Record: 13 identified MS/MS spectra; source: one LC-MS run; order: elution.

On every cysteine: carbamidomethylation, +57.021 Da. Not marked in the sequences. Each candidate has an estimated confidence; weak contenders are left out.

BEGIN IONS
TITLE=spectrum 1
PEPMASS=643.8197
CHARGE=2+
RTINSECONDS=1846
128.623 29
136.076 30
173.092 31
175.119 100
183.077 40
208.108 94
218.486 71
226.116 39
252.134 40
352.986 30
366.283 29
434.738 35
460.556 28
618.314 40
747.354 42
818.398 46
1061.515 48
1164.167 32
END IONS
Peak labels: int AT at 173.092, y1 at 175.119, b2-H2O at 208.108, b2 at 226.116, y5 at 618.314, y6 at 747.354, y7 at 818.398, y10 at 1061.515
Interpretation: QPAATAESLQDR [90%]
PTMs: none | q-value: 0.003 | Species: Aspergillus fumigatus | Residues the ladder does not order: Q1-P2, A3-T5, S8-D11

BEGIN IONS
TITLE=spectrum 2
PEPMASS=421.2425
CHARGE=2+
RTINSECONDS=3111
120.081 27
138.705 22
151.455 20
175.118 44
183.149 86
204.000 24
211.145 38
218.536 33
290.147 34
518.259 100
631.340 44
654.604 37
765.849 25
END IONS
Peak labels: y1 at 175.118, a2 at 183.149, b2 at 211.145, y2 at 290.147, y4 at 518.259, y5 at 631.340
Interpretation: IPIVEDR [95%]
PTMs: none | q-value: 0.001 | Species: Aspergillus fumigatus | Residues the ladder does not order: I1-P2, V4-E5

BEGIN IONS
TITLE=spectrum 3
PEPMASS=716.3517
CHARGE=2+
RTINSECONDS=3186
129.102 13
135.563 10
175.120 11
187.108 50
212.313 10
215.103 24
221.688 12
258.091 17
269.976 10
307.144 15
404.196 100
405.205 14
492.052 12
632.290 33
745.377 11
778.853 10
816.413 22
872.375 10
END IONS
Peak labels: y1-H2O at 129.102, a2 at 187.108, b2 at 215.103, int PC at 258.091, y2 at 307.144, y3 at 404.196, y5 at 632.290, y7 at 816.413
Interpretation: DVTNSVLAPMPCK [90%]
PTMs: only the fixed ones | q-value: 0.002 | Species: Aspergillus fumigatus | Residues the ladder does not order: D1-V2, T3-V6, L7-A8, P9-M10, C12-K13

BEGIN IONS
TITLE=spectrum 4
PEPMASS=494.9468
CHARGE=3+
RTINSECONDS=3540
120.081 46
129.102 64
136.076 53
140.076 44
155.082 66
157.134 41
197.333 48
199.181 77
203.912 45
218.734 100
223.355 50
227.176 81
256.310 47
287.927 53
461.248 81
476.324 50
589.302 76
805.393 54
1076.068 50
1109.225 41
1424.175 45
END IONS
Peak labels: a2 at 199.181, b2 at 227.176, y4 at 461.248, y5 at 589.302, y7 at 805.393
Interpretation: LLAIGPLSEQTGQR [90%]
PTMs: none | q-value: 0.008 | Species: Aspergillus fumigatus | Residues the ladder does not order: A3-L7, S8-E9, T11-R14

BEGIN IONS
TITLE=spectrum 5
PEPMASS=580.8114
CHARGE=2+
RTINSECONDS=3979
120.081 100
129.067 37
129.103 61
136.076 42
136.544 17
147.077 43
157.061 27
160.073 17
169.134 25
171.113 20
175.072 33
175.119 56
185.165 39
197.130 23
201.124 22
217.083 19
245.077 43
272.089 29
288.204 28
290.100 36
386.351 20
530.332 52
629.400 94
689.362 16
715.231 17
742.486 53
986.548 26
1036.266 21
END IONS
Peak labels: a2 at 147.077, b2-H2O at 157.061, b2 at 175.072, y1 at 175.119, int DE-CO at 217.083, int DE at 245.077, b3-H2O at 272.089, y2 at 288.204, b3 at 290.100, y4 at 530.332, y5 at 629.400, y6 at 742.486, y8 at 986.548
Interpretation: SSDELVEIIR [99%]
PTMs: none | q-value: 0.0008 | Species: Aspergillus fumigatus | Residues the ladder does not order: E7-I8

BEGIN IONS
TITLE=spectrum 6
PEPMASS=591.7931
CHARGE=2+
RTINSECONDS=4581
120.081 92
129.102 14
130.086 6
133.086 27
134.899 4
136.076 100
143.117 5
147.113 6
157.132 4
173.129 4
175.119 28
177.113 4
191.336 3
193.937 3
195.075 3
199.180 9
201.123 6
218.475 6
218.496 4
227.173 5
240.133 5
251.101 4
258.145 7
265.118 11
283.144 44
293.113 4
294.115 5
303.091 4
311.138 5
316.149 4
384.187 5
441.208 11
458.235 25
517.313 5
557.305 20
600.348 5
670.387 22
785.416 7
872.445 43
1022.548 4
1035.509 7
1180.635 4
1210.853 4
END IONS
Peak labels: imm(F) at 120.081, imm(Y) at 136.076, y1 at 175.119, int YS at 251.101, a2 at 283.144, b2 at 311.138, int SDL at 316.149, y3-NH3 at 384.187, y4-NH3 at 441.208, y4 at 458.235, y5 at 557.305, y6 at 670.387, y7 at 785.416, y8 at 872.445, y9 at 1035.509
Interpretation: FYSDLVGPER [99%]
PTMs: none | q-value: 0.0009 | Species: Aspergillus fumigatus | Residues the ladder does not order: G7-E9

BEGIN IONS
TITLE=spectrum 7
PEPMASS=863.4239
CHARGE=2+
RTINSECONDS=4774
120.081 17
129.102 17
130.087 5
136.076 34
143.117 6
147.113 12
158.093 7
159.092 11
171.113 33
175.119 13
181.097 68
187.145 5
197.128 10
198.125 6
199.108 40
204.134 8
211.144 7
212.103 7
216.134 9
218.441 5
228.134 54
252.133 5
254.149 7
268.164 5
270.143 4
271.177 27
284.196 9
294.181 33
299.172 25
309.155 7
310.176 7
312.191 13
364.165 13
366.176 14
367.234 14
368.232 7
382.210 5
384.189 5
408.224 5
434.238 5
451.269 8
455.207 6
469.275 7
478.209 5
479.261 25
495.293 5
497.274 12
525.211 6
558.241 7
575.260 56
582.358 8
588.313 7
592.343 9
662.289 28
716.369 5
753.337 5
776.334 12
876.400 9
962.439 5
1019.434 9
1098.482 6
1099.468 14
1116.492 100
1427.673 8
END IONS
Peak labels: y1-H2O at 129.102, y1-NH3 at 130.087, a2 at 143.117, y1 at 147.113, imm(W) at 159.092, b2 at 171.113, int PT-H2O at 181.097, int PT at 199.108, y2 at 204.134, int IP at 211.144, int PN at 212.103, b3 at 228.134, int APT-H2O at 252.133, int IPG at 268.164, int APT at 270.143, a4 at 271.177, int PTI-H2O at 294.181, b4 at 299.172, int PTI at 312.191, y3 at 364.165, int PGWN at 455.207, a6 at 469.275, y4 at 478.209, b6-H2O at 479.261, b6 at 497.274, y5 at 575.260, b7-H2O at 592.343, y6 at 662.289, y7 at 776.334, y9 at 1019.434, y10-H2O at 1098.482, y10-NH3 at 1099.468, y10 at 1116.492, y13 at 1427.673
Interpretation: IGGAPTIPGWNSPNCGK [99%]
PTMs: only the fixed ones | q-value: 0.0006 | Species: Aspergillus fumigatus | Residues the ladder does not order: I1-G2, P5-T6, G9-W10

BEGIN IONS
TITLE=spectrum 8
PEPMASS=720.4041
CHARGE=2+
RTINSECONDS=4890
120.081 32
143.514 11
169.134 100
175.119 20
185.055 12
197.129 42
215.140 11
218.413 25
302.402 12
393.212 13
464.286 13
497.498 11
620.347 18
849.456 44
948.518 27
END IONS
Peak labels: imm(F) at 120.081, y1 at 175.119, b4 at 393.212, y5 at 620.347, y7 at 849.456, y8 at 948.518
Interpretation: (pyro)-QALPVVTQGQLFR [90%]
PTMs: cyclisation to pyroglutamate on the N-terminus | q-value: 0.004 | Species: Aspergillus fumigatus | Residues the ladder does not order: Q1-P4, T7-Q8, G9-F12

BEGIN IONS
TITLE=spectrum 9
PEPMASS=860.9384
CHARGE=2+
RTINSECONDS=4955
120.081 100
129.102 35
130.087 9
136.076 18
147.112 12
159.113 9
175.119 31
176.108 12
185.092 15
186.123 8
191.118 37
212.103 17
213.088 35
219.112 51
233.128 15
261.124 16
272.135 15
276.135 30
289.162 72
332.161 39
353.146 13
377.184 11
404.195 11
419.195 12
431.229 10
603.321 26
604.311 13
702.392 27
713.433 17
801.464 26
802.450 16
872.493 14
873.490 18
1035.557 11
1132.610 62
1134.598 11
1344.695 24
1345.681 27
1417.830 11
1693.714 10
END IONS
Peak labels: imm(F) at 120.081, imm(Y) at 136.076, y1 at 175.119, int PD-CO at 185.092, a2 at 191.118, int PD at 213.088, b2 at 219.112, int PY-CO at 233.128, int PY at 261.124, y2-NH3 at 272.135, b3 at 276.135, y2 at 289.162, int PYA at 332.161, b4 at 377.184, int PYAV at 431.229, y5 at 603.321, y6 at 702.392, y7 at 801.464, y8 at 872.493, y9 at 1035.557, y10 at 1132.610, y12 at 1344.695
Interpretation: FAGTPDPYAVVSLNNR [99%]
PTMs: none | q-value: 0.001 | Species: Aspergillus fumigatus | Residues the ladder does not order: F1-A2, P5-D6, S12-N14

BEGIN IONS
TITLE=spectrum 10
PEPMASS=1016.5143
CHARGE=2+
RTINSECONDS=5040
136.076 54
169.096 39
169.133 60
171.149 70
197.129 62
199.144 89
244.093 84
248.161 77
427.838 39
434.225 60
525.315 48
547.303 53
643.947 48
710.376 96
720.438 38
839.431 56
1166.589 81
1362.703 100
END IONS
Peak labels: imm(Y) at 136.076, int PV-CO at 169.133, a2 at 171.149, int PV at 197.129, b2 at 199.144, int DQ at 244.093, y2 at 248.161, y4 at 434.225, y5 at 547.303, y6 at 710.376, y7 at 839.431, y10 at 1166.589, y12 at 1362.703
Interpretation: VVDQGGNPVVEVEYLGETK [90%]
PTMs: none | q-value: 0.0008 | Species: Aspergillus fumigatus | Residues the ladder does not order: D3-N7, P8-V9, V10-V12, G16-E17, T18-K19

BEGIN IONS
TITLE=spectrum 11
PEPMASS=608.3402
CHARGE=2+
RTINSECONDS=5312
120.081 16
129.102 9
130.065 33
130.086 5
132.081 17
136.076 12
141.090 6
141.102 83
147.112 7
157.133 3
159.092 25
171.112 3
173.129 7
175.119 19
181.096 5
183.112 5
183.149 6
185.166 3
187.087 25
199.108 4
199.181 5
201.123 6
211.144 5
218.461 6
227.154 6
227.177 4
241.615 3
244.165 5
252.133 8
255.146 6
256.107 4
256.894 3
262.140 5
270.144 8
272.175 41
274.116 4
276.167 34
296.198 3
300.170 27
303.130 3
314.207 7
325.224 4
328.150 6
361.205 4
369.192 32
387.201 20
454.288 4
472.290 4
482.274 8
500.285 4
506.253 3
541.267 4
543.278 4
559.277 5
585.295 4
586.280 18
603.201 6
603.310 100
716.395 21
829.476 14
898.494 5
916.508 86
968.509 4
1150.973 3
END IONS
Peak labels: imm(W) at 159.092, int PT-CO at 171.112, int SL-CO at 173.129, y1 at 175.119, int PT-H2O at 181.096, int SL-H2O at 183.112, int IP-CO at 183.149, int PT at 199.108, int LI-CO at 199.181, int SL at 201.123, int IP at 211.144, int LI at 227.177, int WS-H2O at 256.107, a2 at 272.175, int WS at 274.116, y2 at 276.167, int SLI-H2O at 296.198, b2 at 300.170, int SLI at 314.207, int PTE at 328.150, b3-H2O at 369.192, b3 at 387.201, a4 at 472.290, b4-H2O at 482.274, b4 at 500.285, y4 at 506.253, y9-NH3++ at 543.278, y5-H2O at 585.295, y5-NH3 at 586.280, y5 at 603.310, y6 at 716.395, y7 at 829.476, y8-H2O at 898.494, y8 at 916.508
Interpretation: LWSLIPTETR [99%]
PTMs: none | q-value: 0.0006 | Species: Aspergillus fumigatus | Residues the ladder does not order: L1-W2, T7-E8

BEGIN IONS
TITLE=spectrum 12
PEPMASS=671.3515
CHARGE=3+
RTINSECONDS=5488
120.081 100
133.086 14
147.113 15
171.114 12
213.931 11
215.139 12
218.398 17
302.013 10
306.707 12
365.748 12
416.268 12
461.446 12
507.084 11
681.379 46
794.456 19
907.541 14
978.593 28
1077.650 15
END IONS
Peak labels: imm(F) at 120.081, int VA at 171.114, y4 at 416.268, y7 at 681.379, y8 at 794.456, y9 at 907.541, y10 at 978.593, y11 at 1077.650
Interpretation: MGFNDQEIVALIGAHALGR [90%]
PTMs: none | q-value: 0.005 | Species: Aspergillus fumigatus | Residues the ladder does not order: M1-I8, G13-H15, A16-R19

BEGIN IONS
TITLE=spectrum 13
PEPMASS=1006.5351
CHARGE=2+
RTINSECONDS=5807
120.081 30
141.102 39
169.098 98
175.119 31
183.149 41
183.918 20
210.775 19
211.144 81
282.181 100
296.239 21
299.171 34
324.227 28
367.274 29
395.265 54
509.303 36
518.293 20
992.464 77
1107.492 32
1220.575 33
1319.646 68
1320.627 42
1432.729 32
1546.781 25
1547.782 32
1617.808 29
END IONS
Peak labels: imm(F) at 120.081, a2 at 141.102, b2 at 169.098, y1 at 175.119, int PL-CO at 183.149, int PL at 211.144, b3 at 282.181, int IAN at 299.171, int PLI at 324.227, b4 at 395.265, y7 at 992.464, y8 at 1107.492, y9 at 1220.575, y10 at 1319.646, y11 at 1432.729, y12 at 1546.781, y12 isotope at 1547.782, y13 at 1617.808
Interpretation: APLIANIVLDYAYCLFR [99%]
PTMs: only the fixed ones | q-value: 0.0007 | Species: Aspergillus fumigatus | Residues the ladder does not order: A1-P2, Y11-F16

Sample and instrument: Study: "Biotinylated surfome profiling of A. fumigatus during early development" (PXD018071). The analysed material came from Aspergillus fumigatus CEA10. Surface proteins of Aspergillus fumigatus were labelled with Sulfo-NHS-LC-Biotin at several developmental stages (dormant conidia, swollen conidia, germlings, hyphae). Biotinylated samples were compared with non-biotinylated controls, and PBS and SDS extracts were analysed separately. The sample: strain: CEA10; extract: SDS buffer extract. The peptides result from digestion with trypsin. Acquired on Q Exactive HF.